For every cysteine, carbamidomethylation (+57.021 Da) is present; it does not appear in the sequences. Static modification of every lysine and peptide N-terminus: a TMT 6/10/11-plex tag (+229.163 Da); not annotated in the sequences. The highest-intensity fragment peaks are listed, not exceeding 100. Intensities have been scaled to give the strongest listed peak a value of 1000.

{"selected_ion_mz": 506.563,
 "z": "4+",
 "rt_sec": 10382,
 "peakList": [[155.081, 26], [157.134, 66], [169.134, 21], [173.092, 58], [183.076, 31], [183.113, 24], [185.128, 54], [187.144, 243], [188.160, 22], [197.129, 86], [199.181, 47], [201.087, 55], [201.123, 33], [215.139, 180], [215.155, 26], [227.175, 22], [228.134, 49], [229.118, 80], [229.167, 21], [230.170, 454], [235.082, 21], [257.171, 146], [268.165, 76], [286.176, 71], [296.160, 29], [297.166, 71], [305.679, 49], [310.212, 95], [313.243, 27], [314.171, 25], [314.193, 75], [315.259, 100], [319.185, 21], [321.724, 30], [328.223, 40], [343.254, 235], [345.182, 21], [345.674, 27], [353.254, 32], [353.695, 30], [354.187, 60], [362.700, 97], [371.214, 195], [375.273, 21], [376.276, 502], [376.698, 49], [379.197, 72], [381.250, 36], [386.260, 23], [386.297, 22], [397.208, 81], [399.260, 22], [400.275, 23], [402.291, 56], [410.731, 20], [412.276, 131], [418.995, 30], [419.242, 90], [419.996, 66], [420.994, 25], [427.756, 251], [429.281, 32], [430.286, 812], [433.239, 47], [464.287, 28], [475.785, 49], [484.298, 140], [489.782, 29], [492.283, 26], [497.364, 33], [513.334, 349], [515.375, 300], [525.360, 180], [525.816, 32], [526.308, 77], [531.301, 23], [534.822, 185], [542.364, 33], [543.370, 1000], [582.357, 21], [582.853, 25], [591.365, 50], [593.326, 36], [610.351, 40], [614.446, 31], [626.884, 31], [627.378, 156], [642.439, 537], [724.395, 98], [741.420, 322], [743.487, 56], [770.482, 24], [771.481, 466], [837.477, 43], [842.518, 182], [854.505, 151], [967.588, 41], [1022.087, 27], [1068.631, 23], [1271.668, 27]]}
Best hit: ISIVEALTLLNNHK [0.99]
Elemental formula: C86[13C]8H161N21[15N]2O25 | Theoretical neutral mass: 2022.2243 Da | Explained intensity: 88% | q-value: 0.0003 | Organism: Homo sapiens | Stretches of unproven order: none
Ions assigned: [(157.134, "internal-AL-28"), (173.092, "internal-EA-28"), (183.076, "internal-EA-18"), (183.113, "internal-SI-18"), (185.128, "internal-AL"), (187.144, "internal-LT-28"), (197.129, "internal-LT-18"), (199.181, "internal-LL-28"), (201.087, "internal-EA"), (201.123, "internal-SI"), (215.139, "internal-LT"), (227.175, "internal-LL"), (228.134, "internal-LN"), (229.118, "internal-VE"), (230.170, "whole tag"), (257.171, "y2^2"), (268.165, "internal-ALT-18"), (286.176, "internal-ALT"), (296.160, "internal-EAL-18"), (305.679, "y3-17^2"), (310.212, "internal-LTL-18"), (314.171, "internal-EAL"), (314.193, "y3^2"), (315.259, "a1"), (328.223, "internal-LTL"), (343.254, "b1"), (362.700, "y4-17^2"), (371.214, "y4^2"), (376.276, "y1"), (399.260, "internal-ALTL"), (402.291, "a2"), (412.276, "b2-18"), (419.242, "y5-17^2"), (427.756, "y5^2"), (430.286, "b2"), (475.785, "y6-17^2"), (484.298, "y6^2"), (513.334, "y2"), (515.375, "a3"), (525.360, "b3-18"), (525.816, "y7-18^2"), (526.308, "y7-17^2"), (534.822, "y7^2"), (543.370, "b3"), (582.357, "y8-18^2"), (582.853, "y8-17^2"), (591.365, "y8^2"), (610.351, "y3-17"), (614.446, "a4"), (626.884, "y9^2"), (627.378, "y3"), (642.439, "b4"), (724.395, "y4-17"), (741.420, "y4"), (743.487, "a5"), (771.481, "b5"), (837.477, "y5-17"), (842.518, "b6"), (854.505, "y5"), (967.588, "y6"), (1068.631, "y7")]

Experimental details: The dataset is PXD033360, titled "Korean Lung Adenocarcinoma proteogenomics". The biological source of the sample is Homo sapiens. Conditions of this sample: material: lung tissue; clinical group: never-smoker lung adenocarcinoma without EGFR or ALK alteration; extract: tryptic peptides, high-pH reversed-phase fraction, global proteome; fraction: 8. Proteins were cut into peptides with trypsin. The spectra come from Q Exactive, and fragmentation was by HCD.